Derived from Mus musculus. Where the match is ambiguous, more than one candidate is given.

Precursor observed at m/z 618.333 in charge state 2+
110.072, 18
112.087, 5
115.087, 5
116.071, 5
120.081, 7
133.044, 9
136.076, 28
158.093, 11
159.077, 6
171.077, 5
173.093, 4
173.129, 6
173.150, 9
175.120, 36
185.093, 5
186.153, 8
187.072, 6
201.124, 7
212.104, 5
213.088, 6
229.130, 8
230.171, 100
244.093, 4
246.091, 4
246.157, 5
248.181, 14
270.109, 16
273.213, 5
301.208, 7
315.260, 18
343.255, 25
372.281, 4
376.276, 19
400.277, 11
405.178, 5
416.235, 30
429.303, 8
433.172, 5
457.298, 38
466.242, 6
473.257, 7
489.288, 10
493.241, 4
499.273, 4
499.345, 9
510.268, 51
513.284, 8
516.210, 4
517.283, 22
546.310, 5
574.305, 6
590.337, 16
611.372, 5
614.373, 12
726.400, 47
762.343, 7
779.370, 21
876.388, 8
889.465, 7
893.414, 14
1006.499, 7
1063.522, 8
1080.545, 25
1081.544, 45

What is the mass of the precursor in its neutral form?
1234.651 Da, from (m/z − 1.00728) × 2.

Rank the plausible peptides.
[TMT6plex]-LNPGN[Deamidated]YTAR
ID confidence: 99%

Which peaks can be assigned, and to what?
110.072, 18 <unassigned>
112.087, 5 <imm R-NH3>
115.087, 5 <unassigned>
116.071, 5 <unassigned>
120.081, 7 <unassigned>
133.044, 9 <unassigned>
136.076, 28 <imm Y>
158.093, 11 <y1-NH3>
159.077, 6 <unassigned>
171.077, 5 <unassigned>
173.093, 4 <unassigned>
173.129, 6 <unassigned>
173.150, 9 <unassigned>
175.120, 36 <y1>
185.093, 5 <unassigned>
186.153, 8 <unassigned>
187.072, 6 <unassigned>
201.124, 7 <unassigned>
212.104, 5 <unassigned>
213.088, 6 <unassigned>
229.130, 8 <y2-NH3>
230.171, 100 <whole tag>
244.093, 4 <unassigned>
246.091, 4 <unassigned>
246.157, 5 <y2>
248.181, 14 <unassigned>
270.109, 16 <int(PGN[Deamidated])>
273.213, 5 <unassigned>
301.208, 7 <unassigned>
315.260, 18 <a1>
343.255, 25 <b1>
372.281, 4 <unassigned>
376.276, 19 <unassigned>
400.277, 11 <unassigned>
405.178, 5 <unassigned>
416.235, 30 <unassigned>
429.303, 8 <a2>
433.172, 5 <int(PGN[Deamidated]Y)>
457.298, 38 <b2>
466.242, 6 <unassigned>
473.257, 7 <unassigned>
489.288, 10 <unassigned>
493.241, 4 <y4-NH3>
499.273, 4 <unassigned>
499.345, 9 <unassigned>
510.268, 51 <y4>
513.284, 8 <unassigned>
516.210, 4 <unassigned>
517.283, 22 <unassigned>
546.310, 5 <unassigned>
574.305, 6 <unassigned>
590.337, 16 <unassigned>
611.372, 5 <b4>
614.373, 12 <unassigned>
726.400, 47 <b5>
762.343, 7 <y7-NH3>
779.370, 21 <y7>
876.388, 8 <y8-NH3>
889.465, 7 <b6>
893.414, 14 <y8>
1006.499, 7 <unassigned>
1063.522, 8 <unassigned>
1080.545, 25 <unassigned>
1081.544, 45 <unassigned>

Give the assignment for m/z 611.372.
The peak at m/z 611.372 belongs to b4, i.e. the first 4 residues (LNPG), charge 1+.

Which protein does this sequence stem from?
Insulin-like growth factor 1 receptor (Igf1r, Q60751), residues 897 to 905.

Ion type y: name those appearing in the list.
y1, y2, y4, y7 and y8.

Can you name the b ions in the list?
b1, b2, b4, b5 and b6.